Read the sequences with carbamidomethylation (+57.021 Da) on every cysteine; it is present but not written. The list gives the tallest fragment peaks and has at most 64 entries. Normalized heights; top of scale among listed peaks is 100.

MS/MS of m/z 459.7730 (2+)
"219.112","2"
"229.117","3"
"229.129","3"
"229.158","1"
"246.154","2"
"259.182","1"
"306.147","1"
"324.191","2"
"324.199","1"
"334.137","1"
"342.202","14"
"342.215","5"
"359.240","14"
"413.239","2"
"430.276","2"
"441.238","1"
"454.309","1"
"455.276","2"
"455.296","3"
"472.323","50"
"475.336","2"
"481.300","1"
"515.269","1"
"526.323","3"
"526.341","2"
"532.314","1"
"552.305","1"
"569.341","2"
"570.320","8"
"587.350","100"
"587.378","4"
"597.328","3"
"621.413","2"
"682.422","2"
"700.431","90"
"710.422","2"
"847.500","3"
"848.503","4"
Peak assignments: 587.350 [y(5)]; 700.431 [y(6)]; 472.323 [y(4)]; 342.202 [internal LDL]; 359.240 [y(3)]; 570.320 [y(5)-NH3]; 342.215 [y(3)-NH3]; 455.296 [y(4)-NH3]; 847.500 [y(7)]; 229.129 [y(2)-NH3]; 229.117 [internal LD]; 569.341 [y(5)-H2O]; 682.422 [y(6)-H2O]; 219.112 [b(2)]; 413.239 [internal DLLA]; 246.154 [y(2)]; 454.309 [y(4)-H2O]
Likeliest peptide: AFLDLLAR (firm)
Chemical formula: C43H71N11O11; Calculated mass: 917.5335 Da; Precursor mass error: -2.2 ppm; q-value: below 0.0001; Source protein: Bifunctional uridylyltransferase/uridylyl-removing enzyme (glnD, B8GWX0); Location: 448-455; Organism: Caulobacter vibrioides; Neutral mass: 917.531 Da

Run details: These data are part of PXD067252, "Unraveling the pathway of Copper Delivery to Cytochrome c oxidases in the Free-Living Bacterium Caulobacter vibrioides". Sample source (organism): Caulobacter vibrioides NA1000. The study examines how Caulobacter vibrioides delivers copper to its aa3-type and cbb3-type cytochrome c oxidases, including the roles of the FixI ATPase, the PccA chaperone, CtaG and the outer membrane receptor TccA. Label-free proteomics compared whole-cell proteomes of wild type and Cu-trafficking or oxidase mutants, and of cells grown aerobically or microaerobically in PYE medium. Enzyme: trypsin. Tandem mass spectra were obtained on timsTOF Pro.